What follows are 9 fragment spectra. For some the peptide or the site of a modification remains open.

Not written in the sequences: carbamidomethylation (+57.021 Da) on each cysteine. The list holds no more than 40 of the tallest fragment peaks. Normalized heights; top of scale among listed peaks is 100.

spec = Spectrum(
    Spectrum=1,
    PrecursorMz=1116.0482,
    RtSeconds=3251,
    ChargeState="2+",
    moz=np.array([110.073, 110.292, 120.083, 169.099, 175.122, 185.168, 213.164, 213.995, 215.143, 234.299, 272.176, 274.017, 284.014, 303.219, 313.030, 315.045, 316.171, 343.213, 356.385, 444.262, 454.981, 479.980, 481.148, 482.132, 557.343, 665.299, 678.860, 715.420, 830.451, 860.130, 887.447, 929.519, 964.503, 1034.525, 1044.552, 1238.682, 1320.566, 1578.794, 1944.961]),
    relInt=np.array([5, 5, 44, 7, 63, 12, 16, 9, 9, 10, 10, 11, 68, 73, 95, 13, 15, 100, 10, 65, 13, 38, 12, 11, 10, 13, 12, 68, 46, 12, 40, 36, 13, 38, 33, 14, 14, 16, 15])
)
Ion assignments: y1 +R = 175.122, y2 +P = 272.176, y3 +A = 343.213, y4 +T = 444.262, y5 +L = 557.343, y7 +GT = 715.420, y8 +D = 830.451, y9 +V = 929.519, y10 +D = 1044.552, int. AP = 169.099, int. TL = 215.143, imm(F) = 120.083
Possible identities:
* [Acetyl]-M[Oxidation]AAPGPALCLFDVDGTLTAPR (good)
Modified residues: acetylation on the N-terminus and oxidation on M1
Molecular formula: C97H155N25O31S2
Residues whose order the peaks leave open: M1-F11, G15-T16

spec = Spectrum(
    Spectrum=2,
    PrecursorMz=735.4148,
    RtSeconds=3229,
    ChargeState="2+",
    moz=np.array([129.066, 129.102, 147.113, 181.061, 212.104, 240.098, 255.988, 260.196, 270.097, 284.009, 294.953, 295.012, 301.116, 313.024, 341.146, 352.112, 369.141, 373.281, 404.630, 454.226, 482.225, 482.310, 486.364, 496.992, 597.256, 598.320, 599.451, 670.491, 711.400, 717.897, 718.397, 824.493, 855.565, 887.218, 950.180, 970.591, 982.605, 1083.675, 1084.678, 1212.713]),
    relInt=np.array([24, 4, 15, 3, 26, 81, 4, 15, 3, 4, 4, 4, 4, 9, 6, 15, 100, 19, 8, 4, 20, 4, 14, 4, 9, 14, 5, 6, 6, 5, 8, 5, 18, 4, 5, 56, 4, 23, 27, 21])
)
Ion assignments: y1 +K = 147.113, y2 +L = 260.196, y3 +L = 373.281, y4 +L = 486.364, y5 +L = 599.451, y6 +A = 670.491, y8 +GQ = 855.565, y9 +D = 970.591, y10 +I = 1083.675, y11 +E = 1212.713, y1-H2O = 129.102, b2-H2O = 240.098, b3-H2O = 369.141, b4-H2O = 482.225, b5-H2O = 597.256, int. DGQ = 301.116, y10 13C = 1084.678
Possible identities:
* [Acetyl]-SQEIDGQALLLLK (firm)
Modified residues: acetylation on the N-terminus
Molecular formula: C65H112N16O22
Residues whose order the peaks leave open: S1-Q2, G6-Q7

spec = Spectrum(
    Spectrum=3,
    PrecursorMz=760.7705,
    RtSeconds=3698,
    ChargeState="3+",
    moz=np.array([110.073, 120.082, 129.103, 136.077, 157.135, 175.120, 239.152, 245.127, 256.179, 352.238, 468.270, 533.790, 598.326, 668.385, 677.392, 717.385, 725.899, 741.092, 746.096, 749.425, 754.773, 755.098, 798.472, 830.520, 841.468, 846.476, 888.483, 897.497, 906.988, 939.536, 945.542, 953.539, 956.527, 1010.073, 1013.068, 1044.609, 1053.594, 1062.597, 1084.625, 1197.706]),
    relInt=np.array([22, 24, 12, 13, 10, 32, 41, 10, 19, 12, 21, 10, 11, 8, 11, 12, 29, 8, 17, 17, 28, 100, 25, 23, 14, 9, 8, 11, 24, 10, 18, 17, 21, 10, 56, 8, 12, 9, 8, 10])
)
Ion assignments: y1 +R = 175.120, y7 = 830.520, y8 +D = 945.542, y14 2+ = 841.468, y15 2+ +M = 906.988, y16 2+ +V = 956.527, y17 2+ +L = 1013.068, b2 +VR = 256.179, b7 = 798.472, b8 2+ +H = 468.270, b9 2+ +M = 533.790, b11 2+ +IR = 668.385, b12 2+ +D = 725.899, b14 2+ +IQ = 846.476, b16 2+ +TL = 953.539, b17 2+ +L = 1010.073, b18 2+ +S = 1053.594, y2-NH3 = 245.127, y9-NH3 = 1084.625, y10-NH3 = 1197.706, b2-NH3 = 239.152, b2-NH3 2+ = 120.082, b3-NH3 = 352.238, b12-NH3 2+ = 717.385, b15-NH3 2+ = 888.483, parent-H2O 3+ = 754.773, parent-NH3 3+ = 755.098, imm(H) = 110.073
Possible identities:
* VRLVMAQHMIRDIQTLLSR (firm)
Modified residues: none
Molecular formula: C98H174N32O26S2
Residues whose order the peaks leave open: V1-R2, A6-Q7, I10-R11, I13-Q14, T15-L16

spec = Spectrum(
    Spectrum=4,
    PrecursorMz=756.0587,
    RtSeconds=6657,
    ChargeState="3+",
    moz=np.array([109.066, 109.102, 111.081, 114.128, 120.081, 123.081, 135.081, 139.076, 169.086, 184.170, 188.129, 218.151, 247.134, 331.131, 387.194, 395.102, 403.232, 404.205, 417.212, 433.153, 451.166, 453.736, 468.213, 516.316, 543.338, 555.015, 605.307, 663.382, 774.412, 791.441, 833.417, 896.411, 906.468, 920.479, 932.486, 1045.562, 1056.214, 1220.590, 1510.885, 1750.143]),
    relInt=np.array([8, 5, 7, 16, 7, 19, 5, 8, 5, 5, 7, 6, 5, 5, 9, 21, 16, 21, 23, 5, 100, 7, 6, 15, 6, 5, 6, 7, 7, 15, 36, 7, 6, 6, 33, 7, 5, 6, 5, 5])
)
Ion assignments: y2 +AK = 218.151, y4 +NA = 403.232, y5 +I = 516.316, y6 +F = 663.382, y7 +Q = 791.441, y8 +E = 920.479, y11 +EGN = 1220.590, b16 2+ = 932.486, y7-NH3 = 774.412, imm(F) = 120.081
Possible identities:
* [Acetyl]-LGEHNIKVLEGNEQFINAAK (good)
Modified residues: acetylation on the N-terminus
Molecular formula: C100H160N28O32
Residues whose order the peaks leave open: L1-L9, E10-N12, N17-A18, A19-K20

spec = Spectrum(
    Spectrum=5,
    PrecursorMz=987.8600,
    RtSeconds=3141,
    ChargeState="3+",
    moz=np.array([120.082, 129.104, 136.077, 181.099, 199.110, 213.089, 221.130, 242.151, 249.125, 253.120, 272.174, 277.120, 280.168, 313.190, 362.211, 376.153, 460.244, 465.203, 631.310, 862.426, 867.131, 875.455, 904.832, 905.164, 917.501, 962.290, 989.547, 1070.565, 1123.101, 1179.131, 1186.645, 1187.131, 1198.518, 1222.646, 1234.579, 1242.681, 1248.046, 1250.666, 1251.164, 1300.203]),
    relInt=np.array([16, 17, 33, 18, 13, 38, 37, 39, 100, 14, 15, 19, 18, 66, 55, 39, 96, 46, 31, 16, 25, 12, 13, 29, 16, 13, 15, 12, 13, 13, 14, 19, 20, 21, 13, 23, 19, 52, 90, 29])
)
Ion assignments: y4 = 460.244, y9 = 917.501, y20 2+ = 1123.101, y21 2+ +Q = 1187.131, y22 2+ +A = 1222.646, y23 2+ +G = 1251.164, b2 +TF = 249.125, b3 +I = 362.211, b15 2+ = 862.426, b24 2+ = 1300.203, y1-H2O = 129.104, b23-H2O 2+ = 1242.681, a2 = 221.130, imm(F) = 120.082
Possible identities:
* TFIVGAQMN[Deamidated]VKEFKEHIAASVSIPSEK (fair)
* TFIVGAQ[Deamidated]MNVKEFKEHIAASVSIPSEK (speculative)
* TFIVGAQMNVKEFKEHIAASVSIPSEK with an M+1 precursor (speculative)

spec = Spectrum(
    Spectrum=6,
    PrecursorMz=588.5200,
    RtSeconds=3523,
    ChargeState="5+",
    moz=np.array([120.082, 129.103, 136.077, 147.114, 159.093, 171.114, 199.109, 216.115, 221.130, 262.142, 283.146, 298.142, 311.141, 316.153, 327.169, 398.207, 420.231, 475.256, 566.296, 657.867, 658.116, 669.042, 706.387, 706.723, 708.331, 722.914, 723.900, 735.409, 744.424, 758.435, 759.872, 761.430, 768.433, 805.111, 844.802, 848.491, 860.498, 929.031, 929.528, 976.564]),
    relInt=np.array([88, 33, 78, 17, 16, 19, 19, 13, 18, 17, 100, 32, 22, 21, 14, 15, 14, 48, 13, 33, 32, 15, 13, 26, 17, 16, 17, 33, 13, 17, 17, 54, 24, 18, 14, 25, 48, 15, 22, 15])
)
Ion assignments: y1 +K = 147.114, y2 +D = 262.142, y5 +GGV = 475.256, y7 +FL = 735.409, y8 +I = 848.491, y9 +Q = 976.564, y16 2+ = 929.031, y18 3+ +NF = 706.723, y19 3+ +L = 744.424, b2 +YF = 311.141, b6 = 708.331, y1-H2O = 129.103, a2 = 283.146, int. LG = 171.114, int. PT = 199.109, int. PTQ = 327.169, int. PTQA = 398.207, int. YKQ = 420.231, imm(F) = 120.082, imm(Y) = 136.077, y16 2+ 13C = 929.528
Possible identities:
* YFPTQALNFAFKDKYKQIFLGGVDK (good)
Modified residues: none
Molecular formula: C142H208N32O36
Residues whose order the peaks leave open: Y1-F2, P3-A6, N8-F9, A10-K16, F19-L20, G21-V23

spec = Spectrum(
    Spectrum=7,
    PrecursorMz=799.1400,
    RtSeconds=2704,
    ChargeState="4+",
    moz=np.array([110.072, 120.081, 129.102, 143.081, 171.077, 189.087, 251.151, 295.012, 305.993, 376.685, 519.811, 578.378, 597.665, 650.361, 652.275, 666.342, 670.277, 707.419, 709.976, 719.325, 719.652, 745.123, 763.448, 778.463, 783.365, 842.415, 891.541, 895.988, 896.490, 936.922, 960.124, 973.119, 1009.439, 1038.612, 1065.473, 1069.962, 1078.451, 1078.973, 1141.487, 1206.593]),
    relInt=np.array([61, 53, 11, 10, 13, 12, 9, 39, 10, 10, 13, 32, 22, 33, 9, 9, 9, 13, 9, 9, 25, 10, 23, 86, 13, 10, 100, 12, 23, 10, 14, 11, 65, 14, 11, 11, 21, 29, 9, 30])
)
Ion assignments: y4 = 578.378, y5 +E = 707.419, y6 +A = 778.463, y7 +I = 891.541, y8 +F = 1038.612, y8 2+ = 519.811, b2 +ST = 189.087, b7 = 670.277, b8 +L = 783.365, b12 = 1141.487, b19 2+ = 1009.439, y1-H2O = 129.102, b2-H2O = 171.077, b7-H2O = 652.275, int. HL = 251.151, imm(H) = 110.072, imm(F) = 120.081
Possible identities:
* STAGDTHLGGEDFDNRMVNHFIAEFKRK with an M+1 precursor (good)
Modified residues: none
Molecular formula: C138H210N42O44S
Residues whose order the peaks leave open: S1-T2, A3-H7, G9-D12, F13-N19, F25-K28

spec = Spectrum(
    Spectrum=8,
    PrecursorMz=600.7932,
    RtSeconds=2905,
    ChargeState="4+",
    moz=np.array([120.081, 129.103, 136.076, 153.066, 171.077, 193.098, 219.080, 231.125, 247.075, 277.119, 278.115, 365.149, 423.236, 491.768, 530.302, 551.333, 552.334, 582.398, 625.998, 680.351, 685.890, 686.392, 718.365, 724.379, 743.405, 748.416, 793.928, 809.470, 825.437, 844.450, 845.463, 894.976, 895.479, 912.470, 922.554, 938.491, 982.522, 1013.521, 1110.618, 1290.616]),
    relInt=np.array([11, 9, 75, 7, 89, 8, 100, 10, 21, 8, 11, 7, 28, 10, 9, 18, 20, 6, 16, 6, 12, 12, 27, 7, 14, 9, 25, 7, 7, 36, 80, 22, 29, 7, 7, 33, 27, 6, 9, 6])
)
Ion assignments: y12 2+ = 686.392, y16 2+ = 895.479, b2 +DM = 247.075, y1-H2O = 129.103, a2 = 219.080, int. GGY = 278.115, imm(F) = 120.081, imm(Y) = 136.076
Possible identities:
* DMGGYSTTTDFIKSVIGHLQ[Deamidated]TK (tentative)
* DMGGYSTTTDFIKSVIGHLQTK with an M+1 precursor (speculative)

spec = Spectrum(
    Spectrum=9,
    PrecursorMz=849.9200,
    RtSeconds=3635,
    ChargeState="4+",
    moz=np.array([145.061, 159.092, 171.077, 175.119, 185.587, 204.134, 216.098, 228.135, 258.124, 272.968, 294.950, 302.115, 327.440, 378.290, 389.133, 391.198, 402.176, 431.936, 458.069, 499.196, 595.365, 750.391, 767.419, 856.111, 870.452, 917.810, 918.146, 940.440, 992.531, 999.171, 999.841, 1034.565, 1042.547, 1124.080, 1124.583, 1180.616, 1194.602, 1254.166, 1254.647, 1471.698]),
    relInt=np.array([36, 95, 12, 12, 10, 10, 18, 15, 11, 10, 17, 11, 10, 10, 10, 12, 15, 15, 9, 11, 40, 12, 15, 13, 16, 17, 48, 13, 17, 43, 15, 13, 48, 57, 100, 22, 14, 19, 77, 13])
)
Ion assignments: y1 +R = 175.119, y5 = 595.365, y7 +GD = 767.419, y19 2+ = 1042.547, y20 2+ +Y = 1124.080, y21 2+ +I = 1180.616, y22 2+ +F = 1254.166, b2 +SG = 145.061, b3 +A = 216.098, b4 +W = 402.176, y7-NH3 = 750.391, b5-H2O = 499.196, int. AW = 258.124, int. WD = 302.115, int. DESG = 389.133, int. SGVF = 391.198, imm(W) = 159.092, y20 2+ 13C = 1124.583
Possible identities:
* SGAWDESGVFIYTTSNHIKYAVTTGDHGIIR with an M+1 precursor (good)
Modified residues: none
Molecular formula: C152H227N41O48
Residues whose order the peaks leave open: S1-G2, D5-V9, T13-T24, G25-D26, H27-I30

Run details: Taxonomy: Homo sapiens. The proteins had been digested by trypsin. Method used for fragmentation: HCD.